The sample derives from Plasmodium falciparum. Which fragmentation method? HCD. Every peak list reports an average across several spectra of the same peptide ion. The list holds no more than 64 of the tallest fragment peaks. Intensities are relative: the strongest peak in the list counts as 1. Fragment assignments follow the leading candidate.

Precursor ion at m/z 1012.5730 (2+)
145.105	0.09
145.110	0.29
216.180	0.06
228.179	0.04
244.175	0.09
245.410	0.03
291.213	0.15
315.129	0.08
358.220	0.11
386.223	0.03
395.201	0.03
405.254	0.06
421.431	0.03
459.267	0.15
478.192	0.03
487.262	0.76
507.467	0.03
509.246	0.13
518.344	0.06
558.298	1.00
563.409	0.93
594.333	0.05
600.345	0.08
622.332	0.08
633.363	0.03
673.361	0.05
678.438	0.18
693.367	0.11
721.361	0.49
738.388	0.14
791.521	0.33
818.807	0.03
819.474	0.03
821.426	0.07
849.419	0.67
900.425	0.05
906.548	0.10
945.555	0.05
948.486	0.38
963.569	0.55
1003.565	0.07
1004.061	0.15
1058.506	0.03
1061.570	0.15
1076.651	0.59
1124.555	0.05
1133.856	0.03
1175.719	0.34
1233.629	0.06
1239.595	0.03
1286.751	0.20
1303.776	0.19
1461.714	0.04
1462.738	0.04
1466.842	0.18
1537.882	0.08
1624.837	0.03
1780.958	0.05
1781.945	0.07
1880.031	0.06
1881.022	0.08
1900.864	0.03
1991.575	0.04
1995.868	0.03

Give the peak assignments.
291.213 (y1), 563.409 (y2), 678.438 (y3), 791.521 (y4), 906.548 (y5), 963.569 (y6), 1076.651 (y7), 1175.719 (y8), 1303.776 (y9), 1466.842 (y10), 1537.882 (y11), 1780.958 (y13), 244.175 (b1), 358.220 (b2), 487.262 (b3), 558.298 (b4), 721.361 (b5), 849.419 (b6), 948.486 (b7), 1061.570 (b8), 1233.629 (b10), 945.555 (y6-18), 1286.751 (y9-17), 216.180 (a1), 459.267 (a3), 693.367 (a5), 821.426 (a6), 1003.565 (parent-18^2+), 1004.061 (parent-17^2+), 315.129 (internal-NEA), 478.192 (internal-NEAY), 145.110 (tag ion), 1781.945 (y13 M+1)

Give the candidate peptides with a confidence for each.
(itraq4)-VNEAYQVLGDIDK(itraq4)K(itraq4)
Assignment confidence: 99%